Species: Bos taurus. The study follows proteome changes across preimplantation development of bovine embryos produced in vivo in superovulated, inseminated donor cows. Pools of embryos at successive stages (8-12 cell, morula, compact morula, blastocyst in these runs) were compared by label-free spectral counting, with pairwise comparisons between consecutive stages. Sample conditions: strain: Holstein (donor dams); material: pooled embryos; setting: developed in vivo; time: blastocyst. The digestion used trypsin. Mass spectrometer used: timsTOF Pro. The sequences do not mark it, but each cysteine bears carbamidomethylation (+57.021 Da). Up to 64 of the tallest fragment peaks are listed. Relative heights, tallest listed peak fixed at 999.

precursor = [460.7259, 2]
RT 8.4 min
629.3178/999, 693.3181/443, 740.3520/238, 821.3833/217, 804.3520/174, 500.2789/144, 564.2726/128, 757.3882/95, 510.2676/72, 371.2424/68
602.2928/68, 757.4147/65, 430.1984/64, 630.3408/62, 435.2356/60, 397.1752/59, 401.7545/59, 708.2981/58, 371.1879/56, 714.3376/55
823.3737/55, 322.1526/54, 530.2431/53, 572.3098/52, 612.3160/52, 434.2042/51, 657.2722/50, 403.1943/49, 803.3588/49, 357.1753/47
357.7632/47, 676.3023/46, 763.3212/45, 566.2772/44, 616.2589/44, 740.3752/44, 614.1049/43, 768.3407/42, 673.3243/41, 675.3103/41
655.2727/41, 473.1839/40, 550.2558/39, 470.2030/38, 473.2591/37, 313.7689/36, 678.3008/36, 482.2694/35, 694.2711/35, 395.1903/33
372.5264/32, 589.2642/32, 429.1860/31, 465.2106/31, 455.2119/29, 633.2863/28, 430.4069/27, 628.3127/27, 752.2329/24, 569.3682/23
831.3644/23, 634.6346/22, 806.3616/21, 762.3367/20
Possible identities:
1. VQEELM[Oxidation]R - confident
Modifications: oxidation on M6
Share of listed intensity explained: 48%
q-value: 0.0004
Order taken from the database: M6-R7
Labelled peaks:
629.3178/999 [y5-CH4SO], 693.3181/443 [y5], 740.3520/238 [unassigned], 821.3833/217 [y6], 804.3520/174 [y6-NH3], 500.2789/144 [y4-CH4SO], 564.2726/128 [y4], 757.3882/95 [unassigned], 510.2676/72 [unassigned], 371.2424/68 [unassigned]
602.2928/68 [unassigned], 757.4147/65 [unassigned], 430.1984/64 [unassigned], 630.3408/62 [unassigned], 435.2356/60 [y3], 397.1752/59 [unassigned], 401.7545/59 [unassigned], 708.2981/58 [unassigned], 371.1879/56 [unassigned], 714.3376/55 [unassigned]
823.3737/55 [unassigned], 322.1526/54 [y2], 530.2431/53 [unassigned], 572.3098/52 [unassigned], 612.3160/52 [unassigned], 434.2042/51 [unassigned], 657.2722/50 [unassigned], 403.1943/49 [unassigned], 803.3588/49 [y6-H2O], 357.1753/47 [b3]
357.7632/47 [unassigned], 676.3023/46 [unassigned], 763.3212/45 [unassigned], 566.2772/44 [unassigned], 616.2589/44 [unassigned], 740.3752/44 [unassigned], 614.1049/43 [unassigned], 768.3407/42 [unassigned], 673.3243/41 [unassigned], 675.3103/41 [y5-H2O]
655.2727/41 [unassigned], 473.1839/40 [unassigned], 550.2558/39 [unassigned], 470.2030/38 [unassigned], 473.2591/37 [unassigned], 313.7689/36 [unassigned], 678.3008/36 [unassigned], 482.2694/35 [unassigned], 694.2711/35 [unassigned], 395.1903/33 [unassigned]
372.5264/32 [unassigned], 589.2642/32 [unassigned], 429.1860/31 [unassigned], 465.2106/31 [unassigned], 455.2119/29 [unassigned], 633.2863/28 [unassigned], 430.4069/27 [unassigned], 628.3127/27 [unassigned], 752.2329/24 [unassigned], 569.3682/23 [unassigned]
831.3644/23 [unassigned], 634.6346/22 [unassigned], 806.3616/21 [unassigned], 762.3367/20 [unassigned]